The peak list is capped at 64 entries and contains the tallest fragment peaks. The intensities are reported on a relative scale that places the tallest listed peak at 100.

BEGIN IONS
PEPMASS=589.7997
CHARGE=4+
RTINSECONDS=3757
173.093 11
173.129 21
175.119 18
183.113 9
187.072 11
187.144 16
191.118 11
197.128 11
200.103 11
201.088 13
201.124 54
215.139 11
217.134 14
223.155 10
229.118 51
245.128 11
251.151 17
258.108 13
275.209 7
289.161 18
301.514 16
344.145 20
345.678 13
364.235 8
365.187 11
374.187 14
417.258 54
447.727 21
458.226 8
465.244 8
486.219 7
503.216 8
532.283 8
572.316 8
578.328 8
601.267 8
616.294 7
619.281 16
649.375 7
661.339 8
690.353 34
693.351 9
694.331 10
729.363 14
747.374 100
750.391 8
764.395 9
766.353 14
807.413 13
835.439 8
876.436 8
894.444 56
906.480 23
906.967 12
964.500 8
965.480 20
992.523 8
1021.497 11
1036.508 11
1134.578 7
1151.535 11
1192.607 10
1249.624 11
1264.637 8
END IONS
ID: AGAEWLHLVDLDAAFGTGDNRK
Chance of being right: 90%
Monoisotopic mass: 2355.1608 Da | Precursor mass error: +3.8 ppm | Share of listed intensity explained: 44% | Cleavages seen: 10 of 21 | Neutral mass: 2355.170 Da | Residues whose order the peaks leave open: A1-A3, E4-D10, T17-G18, N20-K22
What each peak is: b3 200.103; internal GAE 258.108; internal DLD 344.145; y6++ 345.678; internal LHL 364.235; y7-H2O++ 365.187; y7++ 374.187; y3 417.258; y8++ 447.727; internal HLVD 465.244; y4 532.283; y6 690.353; y7-H2O 729.363; y7 747.374; y8-H2O 876.436; y8 894.444; y9 965.480; y10 1036.508; y11 1151.535; y12 1264.637

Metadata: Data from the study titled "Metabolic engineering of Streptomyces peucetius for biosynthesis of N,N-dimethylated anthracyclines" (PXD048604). Species of origin: Streptomyces peucetius subsp. caesius. The peptides result from digestion with trypsin. Peptides were fragmented with HCD and the spectra were recorded on Q Exactive HF.